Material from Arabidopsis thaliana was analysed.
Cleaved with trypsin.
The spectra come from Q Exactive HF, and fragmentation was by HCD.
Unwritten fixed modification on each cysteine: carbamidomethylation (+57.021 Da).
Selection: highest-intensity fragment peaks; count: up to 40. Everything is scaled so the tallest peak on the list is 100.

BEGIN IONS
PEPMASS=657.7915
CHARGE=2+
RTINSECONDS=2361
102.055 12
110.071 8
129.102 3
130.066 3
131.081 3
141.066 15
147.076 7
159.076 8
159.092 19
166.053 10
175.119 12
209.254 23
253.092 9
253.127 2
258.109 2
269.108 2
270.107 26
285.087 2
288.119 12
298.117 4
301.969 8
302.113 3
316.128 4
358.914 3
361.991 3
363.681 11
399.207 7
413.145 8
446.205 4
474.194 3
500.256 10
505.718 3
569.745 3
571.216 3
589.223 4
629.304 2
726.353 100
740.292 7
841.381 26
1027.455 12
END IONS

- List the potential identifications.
  * GTEWDPETSHR, 99%

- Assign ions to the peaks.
  y1 at 175.119, y3 at 399.207, y4 at 500.256, y5 at 629.304, y6 at 726.353, y6 2+ at 363.681, y7 at 841.381, y8 at 1027.455, b2 at 159.076, b3 at 288.119, b4 at 474.194, b5 at 589.223, y8-NH3 2+ at 505.718, y9-H2O 2+ at 569.745, b2-H2O at 141.066, b3-H2O at 270.107, b5-H2O at 571.216, a2 at 131.081, a4 at 446.205, EW-H2O internal at 298.117, WD internal at 302.113, EW internal at 316.128, E immonium at 102.055, H immonium at 110.071, W immonium at 159.092

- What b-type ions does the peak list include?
  b2, b3, b4 and b5.

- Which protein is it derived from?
  Probable inactive ATP-dependent zinc metalloprotease FTSHI 4, chloroplastic (FTSHI4, F4KF14), residues 137 to 147 (not unique: other genes encoding it, 3).

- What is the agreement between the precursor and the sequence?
  The m/z should be 657.7891 in theory, so the error is +3.7 ppm.

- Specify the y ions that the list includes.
  y1, y3, y4, y5, y6, y7 and y8.